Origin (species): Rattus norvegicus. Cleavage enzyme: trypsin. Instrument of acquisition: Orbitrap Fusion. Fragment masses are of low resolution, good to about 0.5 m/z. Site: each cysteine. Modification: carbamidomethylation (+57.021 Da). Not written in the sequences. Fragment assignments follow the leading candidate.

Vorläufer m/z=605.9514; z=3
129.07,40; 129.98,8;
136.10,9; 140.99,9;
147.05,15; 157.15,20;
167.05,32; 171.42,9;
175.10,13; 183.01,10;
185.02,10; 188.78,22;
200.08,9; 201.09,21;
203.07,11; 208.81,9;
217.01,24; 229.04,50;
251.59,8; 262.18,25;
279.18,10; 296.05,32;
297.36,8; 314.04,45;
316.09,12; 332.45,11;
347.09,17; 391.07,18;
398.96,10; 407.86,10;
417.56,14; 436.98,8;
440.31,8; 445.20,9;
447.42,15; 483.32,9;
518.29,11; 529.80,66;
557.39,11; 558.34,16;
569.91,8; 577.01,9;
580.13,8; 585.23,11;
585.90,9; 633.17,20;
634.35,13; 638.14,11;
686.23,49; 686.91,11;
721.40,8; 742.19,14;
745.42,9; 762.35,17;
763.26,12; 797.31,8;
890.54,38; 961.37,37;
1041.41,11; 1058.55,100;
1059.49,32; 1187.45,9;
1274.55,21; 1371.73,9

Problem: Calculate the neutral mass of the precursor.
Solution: Result 1814.832 Da; calc: (m/z − 1.00728) × 3.

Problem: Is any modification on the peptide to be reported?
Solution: Modifications to report: none.

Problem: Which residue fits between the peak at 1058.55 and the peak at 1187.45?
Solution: The difference is 128.90, which corresponds to glutamate (E), residue mass 129.04.

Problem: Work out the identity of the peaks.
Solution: 157.15 (y1-H2O) | 175.10 (y1) | 201.09 (a2) | 229.04 (b2) | 262.18 (y2) | 316.09 (b3) | 391.07 (y3) | 436.98 (y7-H2O²⁺) | 445.20 (b4) | 529.80 (y9²⁺) | 633.17 (y5) | 638.14 (y11²⁺) | 686.23 (y12²⁺) | 762.35 (y6) | 890.54 (y7) | 961.37 (y8) | 1058.55 (y9) | 1059.49 (y9 13C) | 1187.45 (y10) | 1274.55 (y11) | 1371.73 (y12)

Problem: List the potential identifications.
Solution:
* LDSEPSEPAKENQESR: secure, 99%

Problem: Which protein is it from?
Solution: Capping protein inhibiting regulator of actin dynamics (Cracd, A0ABK0LCY4), residues 1100 to 1115; it is shared, with other genes numbering 1.

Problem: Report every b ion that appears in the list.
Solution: b2, b3 and b4.

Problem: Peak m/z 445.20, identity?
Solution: Ion: b4. m/z: 445.20. Corresponds to the first 4 residues (LDSE), charge 1+.

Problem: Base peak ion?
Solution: At m/z 1058.55 the ion is y9, which denotes the last 9 residues (PAKENQESR), charge 1+.